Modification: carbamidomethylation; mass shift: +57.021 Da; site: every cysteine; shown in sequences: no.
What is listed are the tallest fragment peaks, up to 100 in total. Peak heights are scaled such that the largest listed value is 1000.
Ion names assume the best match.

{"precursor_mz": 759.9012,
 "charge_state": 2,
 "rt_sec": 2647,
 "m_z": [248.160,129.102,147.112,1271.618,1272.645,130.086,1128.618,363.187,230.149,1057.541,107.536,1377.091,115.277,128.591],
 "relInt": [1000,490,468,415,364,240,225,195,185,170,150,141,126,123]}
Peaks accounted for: 248.160 y2; 129.102 y1-H2O; 147.112 y1; 130.086 y1-NH3; 363.187 y3; 230.149 y2-H2O; 1057.541 b10
What it could be:
1) ALREQLGTGMVDTK [strong]
Modified residues: none | Molecular formula: C63H111N19O22S | Bonds covered: 4 of 13 | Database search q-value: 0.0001 | Precursor neutral mass: 1517.788 Da | Order not fixed by the main ion series: A1-M10

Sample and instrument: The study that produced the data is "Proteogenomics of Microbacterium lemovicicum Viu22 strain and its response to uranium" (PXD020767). Sample species: Microbacterium sp. LEw-1055. Conditions of this sample: strain: Viu22. The protease used was trypsin. Instrument | Q Exactive HF.